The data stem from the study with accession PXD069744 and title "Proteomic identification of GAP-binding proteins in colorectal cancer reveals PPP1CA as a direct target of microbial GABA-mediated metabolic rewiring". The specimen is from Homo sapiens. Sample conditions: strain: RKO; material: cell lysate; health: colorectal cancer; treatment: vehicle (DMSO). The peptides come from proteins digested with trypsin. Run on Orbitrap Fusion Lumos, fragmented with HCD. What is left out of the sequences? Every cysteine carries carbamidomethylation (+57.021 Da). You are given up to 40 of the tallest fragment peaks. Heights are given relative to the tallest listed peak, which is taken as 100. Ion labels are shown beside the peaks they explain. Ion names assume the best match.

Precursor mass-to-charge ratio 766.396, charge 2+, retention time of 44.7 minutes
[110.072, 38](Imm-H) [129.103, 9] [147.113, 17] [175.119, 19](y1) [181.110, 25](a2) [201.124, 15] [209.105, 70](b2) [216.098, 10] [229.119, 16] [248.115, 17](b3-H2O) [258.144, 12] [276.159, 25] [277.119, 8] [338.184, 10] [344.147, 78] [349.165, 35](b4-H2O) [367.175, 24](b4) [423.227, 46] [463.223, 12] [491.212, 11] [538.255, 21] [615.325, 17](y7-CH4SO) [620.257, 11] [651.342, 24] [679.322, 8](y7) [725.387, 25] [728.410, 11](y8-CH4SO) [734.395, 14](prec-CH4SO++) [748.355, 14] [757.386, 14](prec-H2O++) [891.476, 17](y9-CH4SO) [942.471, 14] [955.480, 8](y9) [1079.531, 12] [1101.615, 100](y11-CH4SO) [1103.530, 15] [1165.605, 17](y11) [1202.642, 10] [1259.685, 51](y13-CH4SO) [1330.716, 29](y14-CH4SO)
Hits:
1) HAGTPLYLGATAGM[Oxidation]R	highly likely, 90%
Modifications: oxidation on M14
Share of listed intensity explained: 55%
From protein: Ectonucleoside triphosphate diphosphohydrolase 2 (ENTPD2, Q9Y5L3)
Taxon: Homo sapiens
Residues the ladder does not order: H1-A2, G3-T4, P5-L6, Y7-L8, G9-M14